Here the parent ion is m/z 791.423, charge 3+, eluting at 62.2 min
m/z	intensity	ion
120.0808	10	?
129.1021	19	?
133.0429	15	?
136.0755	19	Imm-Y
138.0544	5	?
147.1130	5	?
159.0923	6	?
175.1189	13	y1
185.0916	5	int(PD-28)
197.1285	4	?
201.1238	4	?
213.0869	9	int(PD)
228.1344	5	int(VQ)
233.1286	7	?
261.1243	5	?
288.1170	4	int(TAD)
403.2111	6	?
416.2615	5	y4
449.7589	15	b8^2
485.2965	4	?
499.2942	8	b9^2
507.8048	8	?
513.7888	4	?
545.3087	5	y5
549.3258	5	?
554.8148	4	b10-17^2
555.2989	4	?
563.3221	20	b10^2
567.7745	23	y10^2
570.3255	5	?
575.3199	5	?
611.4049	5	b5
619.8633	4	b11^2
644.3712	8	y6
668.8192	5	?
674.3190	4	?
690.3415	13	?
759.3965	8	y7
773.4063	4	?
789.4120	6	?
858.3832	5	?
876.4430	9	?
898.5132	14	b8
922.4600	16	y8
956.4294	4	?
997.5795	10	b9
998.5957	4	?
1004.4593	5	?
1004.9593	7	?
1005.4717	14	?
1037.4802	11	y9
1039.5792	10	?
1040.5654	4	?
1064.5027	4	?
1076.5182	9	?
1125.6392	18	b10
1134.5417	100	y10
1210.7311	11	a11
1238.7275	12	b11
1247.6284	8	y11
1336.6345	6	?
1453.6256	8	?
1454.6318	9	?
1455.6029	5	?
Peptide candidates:
#1 RKNVITADVQIPDYDVEAGLR (prob. 0.99)
Mods: none; Intensity explained: 59%; Bonds covered: 12 of 20; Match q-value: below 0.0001; Neutral mass: 2371.247 Da
Apparently also in the isolation window: VEQLKQELAPYAESVDSEALR/3 at m/z 792.41, with y6 690.3415, y7 789.4120, y8 876.4430, b9 1039.5792, y10 1076.5182, y12 1336.6345

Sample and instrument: Taxon: Dicentrarchus labrax. The sample: material: blood serum. The enzyme used for digestion was trypsin. Instrument | Orbitrap Exploris 480.